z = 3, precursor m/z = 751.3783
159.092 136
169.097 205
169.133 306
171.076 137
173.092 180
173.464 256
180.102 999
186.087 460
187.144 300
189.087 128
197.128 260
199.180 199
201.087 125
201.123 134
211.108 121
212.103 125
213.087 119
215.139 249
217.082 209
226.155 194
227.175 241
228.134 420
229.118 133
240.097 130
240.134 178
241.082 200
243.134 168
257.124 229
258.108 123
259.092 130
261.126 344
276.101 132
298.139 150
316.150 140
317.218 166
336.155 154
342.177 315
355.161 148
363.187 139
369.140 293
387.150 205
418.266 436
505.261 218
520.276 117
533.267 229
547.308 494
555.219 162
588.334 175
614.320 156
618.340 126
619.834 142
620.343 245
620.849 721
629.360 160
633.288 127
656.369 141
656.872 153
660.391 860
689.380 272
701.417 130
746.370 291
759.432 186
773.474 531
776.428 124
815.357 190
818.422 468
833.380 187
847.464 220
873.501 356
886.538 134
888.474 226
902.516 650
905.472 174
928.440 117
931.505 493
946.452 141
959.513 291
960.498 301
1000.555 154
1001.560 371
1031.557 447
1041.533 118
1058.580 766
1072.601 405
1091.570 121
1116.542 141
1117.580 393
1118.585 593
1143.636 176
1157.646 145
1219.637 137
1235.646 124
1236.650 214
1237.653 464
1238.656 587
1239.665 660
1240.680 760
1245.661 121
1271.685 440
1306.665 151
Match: EAPKYDELSTSEEILETGIK 99%
Theoretical neutral mass: 2251.1107 Da
Precursor error: +1.0 ppm
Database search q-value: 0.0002
Neutral mass: 2251.113 Da
Order not fixed by the main ion series: E1-A2, K4-L8, G18-K20
Annotation: 660.39: y6; 902.52: y8; 1118.59: y10; 773.47: y7; 547.31: y5; 1031.56: y9; 418.27: y4; 746.37: internal PKYDEL; 815.36: b7-H2O; 173.09: a2; 317.22: y3; 1306.67: y12; 298.14: b3; 946.45: b8; 1219.64: y11; 201.12: y4-NH3 2+; 633.29: internal PKYDE; 201.09: b2; 928.44: b8-H2O

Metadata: Protease: trypsin. Acquired on Orbitrap Fusion with HCD.